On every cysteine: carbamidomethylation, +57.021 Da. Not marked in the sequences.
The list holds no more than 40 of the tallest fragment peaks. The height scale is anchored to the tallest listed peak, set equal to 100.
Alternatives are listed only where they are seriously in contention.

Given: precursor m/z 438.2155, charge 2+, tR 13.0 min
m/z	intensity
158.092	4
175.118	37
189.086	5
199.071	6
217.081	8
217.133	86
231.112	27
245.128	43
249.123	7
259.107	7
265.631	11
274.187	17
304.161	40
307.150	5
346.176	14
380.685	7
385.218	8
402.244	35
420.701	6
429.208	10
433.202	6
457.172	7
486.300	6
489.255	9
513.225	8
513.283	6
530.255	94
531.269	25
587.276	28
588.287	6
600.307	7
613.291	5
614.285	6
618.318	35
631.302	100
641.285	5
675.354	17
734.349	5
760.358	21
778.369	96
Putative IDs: {"PFTPEER": 0.99}
PTMs: none
Molecular formula: C39H58N10O13
Calculated monoisotopic mass: 874.4185 Da
Error: -2.3 ppm
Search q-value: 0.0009
Protein: Bifunctional purine biosynthesis protein ADE17 (ADE17, P38009)
Measured neutral mass: 874.416 Da
Peak annotations:
- y1-NH3, 158.092
- y1, 175.118
- a2, 217.133
- internal-FT-H2O, 231.112
- b2, 245.128
- internal-FT, 249.123
- y4++, 265.631
- y2, 304.161
- y5-H2O++, 307.150
- b3, 346.176
- y6-H2O++, 380.685
- p-H2O++, 429.208
- y3, 433.202
- y4-NH3, 513.225
- y4, 530.255
- y5-H2O, 613.291
- y5, 631.302
- y6-H2O, 760.358
- y6, 778.369

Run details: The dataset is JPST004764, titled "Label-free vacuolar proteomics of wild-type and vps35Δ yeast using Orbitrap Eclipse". The origin of the sample is Saccharomyces cerevisiae. The sample: strain: BY4741; material: isolated vacuoles; genotype: wild type; time: stationary phase. Proteolytic enzyme: trypsin. For these measurements the instrument was Orbitrap Eclipse and fragmentation was done by HCD.